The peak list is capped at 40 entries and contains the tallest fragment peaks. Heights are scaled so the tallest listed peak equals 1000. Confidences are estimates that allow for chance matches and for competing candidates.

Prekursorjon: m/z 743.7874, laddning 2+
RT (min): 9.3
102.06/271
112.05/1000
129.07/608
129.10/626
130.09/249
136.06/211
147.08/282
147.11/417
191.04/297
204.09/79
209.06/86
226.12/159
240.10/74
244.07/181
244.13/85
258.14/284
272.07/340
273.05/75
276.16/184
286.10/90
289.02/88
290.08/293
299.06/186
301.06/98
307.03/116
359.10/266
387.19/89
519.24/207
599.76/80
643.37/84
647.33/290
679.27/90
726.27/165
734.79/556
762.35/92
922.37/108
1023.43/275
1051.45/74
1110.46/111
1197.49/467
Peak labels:
147.11: y1 +K
276.16: y2 +E
519.24: y4 +NE
647.33: y5 +K
762.35: y6 +D
1023.43: y8 +TC[Carbamidomethyl]
1110.46: y9 +S
1197.49: y10 +S
679.27: y11^2 +C[Carbamidomethyl]
290.08: b2 +EC[Carbamidomethyl]
129.10: y1-H2O
130.09: y1-NH3
258.14: y2-H2O
387.19: y3-H2O
272.07: b2-H2O
359.10: b3-H2O
102.06: a1
734.79: precursor-H2O^2
244.13: internal-DK
Potential peptides: {"EC[Carbamidomethyl]SSTC[Carbamidomethyl]DKNEEK": 0.90}
Molecular formula: C55H91N17O27S2 | Calculated mass: 1485.5712 Da | Explained intensity: 56% | Bond coverage: 9 of 11 | Organism: Homo sapiens | Residues whose order the peaks leave open: T5-C6, N9-E10

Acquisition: The origin of the sample is Homo sapiens. The sample: run type: fraction series; strain: MHCC97H; material: cells; health: hepatocellular carcinoma; method: Q Exactive, data-dependent LC-MS/MS. Ion dissociation was performed by HCD.